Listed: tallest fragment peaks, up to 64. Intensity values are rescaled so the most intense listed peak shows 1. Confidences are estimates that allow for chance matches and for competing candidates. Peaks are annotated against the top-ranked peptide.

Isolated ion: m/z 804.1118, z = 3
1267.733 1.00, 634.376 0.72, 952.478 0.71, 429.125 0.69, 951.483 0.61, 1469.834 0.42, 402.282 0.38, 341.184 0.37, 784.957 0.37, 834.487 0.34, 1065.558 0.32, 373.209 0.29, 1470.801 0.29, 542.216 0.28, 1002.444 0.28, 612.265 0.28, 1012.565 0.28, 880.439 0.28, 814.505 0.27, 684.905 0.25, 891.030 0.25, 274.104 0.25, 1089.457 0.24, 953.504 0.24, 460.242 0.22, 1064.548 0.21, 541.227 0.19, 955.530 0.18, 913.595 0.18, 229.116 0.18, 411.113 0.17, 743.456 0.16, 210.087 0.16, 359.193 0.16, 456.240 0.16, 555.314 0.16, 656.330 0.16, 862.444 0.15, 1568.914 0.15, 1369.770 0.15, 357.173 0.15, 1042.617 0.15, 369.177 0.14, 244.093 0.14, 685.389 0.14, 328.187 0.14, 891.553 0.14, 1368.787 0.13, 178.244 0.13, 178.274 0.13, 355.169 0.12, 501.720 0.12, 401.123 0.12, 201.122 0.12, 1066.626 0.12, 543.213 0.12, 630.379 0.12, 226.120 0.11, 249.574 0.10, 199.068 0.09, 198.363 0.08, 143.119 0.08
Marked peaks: 199.068 b2-H2O; 244.093 int. DGA; 274.104 b3; 328.187 int. LDV; 369.177 b4-H2O; 402.282 y3; 541.227 b6-H2O; 612.265 b7-H2O; 634.376 y11²⁺; 684.905 y12²⁺; 784.957 y14²⁺; 814.505 y7; 834.487 y15²⁺; 891.030 y16²⁺; 913.595 y8; 1012.565 y19²⁺; 1042.617 y9; 1267.733 y11; 1368.787 y12; 1469.834 y13; 1568.914 y14
Plausible peptides:
  ESGIDGALVVTTPQEVALLDVRK (high)
Elemental formula: C105H180N28O36; Error: +0.9 ppm; Cleavages seen: 12 of 22

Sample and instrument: Conditions of this sample: organism: Saccharomyces cerevisiae. Digestion was done with trypsin. Fragmented using HCD.